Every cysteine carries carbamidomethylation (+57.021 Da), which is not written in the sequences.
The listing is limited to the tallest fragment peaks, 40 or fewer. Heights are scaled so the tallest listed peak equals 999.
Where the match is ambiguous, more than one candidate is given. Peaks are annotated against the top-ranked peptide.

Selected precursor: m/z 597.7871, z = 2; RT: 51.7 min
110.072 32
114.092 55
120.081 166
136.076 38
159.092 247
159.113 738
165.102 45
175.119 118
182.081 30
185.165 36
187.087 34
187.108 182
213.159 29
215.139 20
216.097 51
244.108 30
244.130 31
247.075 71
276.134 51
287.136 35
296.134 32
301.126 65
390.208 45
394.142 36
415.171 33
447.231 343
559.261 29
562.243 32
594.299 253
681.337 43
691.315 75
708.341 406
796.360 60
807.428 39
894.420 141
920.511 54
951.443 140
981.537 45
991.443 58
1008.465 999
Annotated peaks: y9 at 1008.465 | a2 at 159.113 | y6 at 708.341 | y4 at 447.231 | y5 at 594.299 | Imm-W at 159.092 | b2 at 187.108 | Imm-F at 120.081 | y7 at 894.420 | y8 at 951.443 | y1 at 175.119 | y6-NH3 at 691.315 | y9-NH3 at 991.443 | int. SQ at 216.097 | y3 at 390.208 | int. GGWN at 415.171 | b3 at 244.130 | int. GW at 244.108
Top candidate: SVGGWNFGSQR
Confidence: secure
Next best: none found
Modified residues: none | Chemical formula: C52H75N17O16 | Intensity explained: 82% | From protein: Chitinase-3-like protein 1 (CHI3L1, P36222) | Location: 95-105 | Protein's organism: Homo sapiens | Precursor neutral mass: 1193.560 Da | Order not fixed by the main ion series: S1-V2, S9-Q10

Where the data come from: Taxon: Homo sapiens. Fragmentation method: HCD.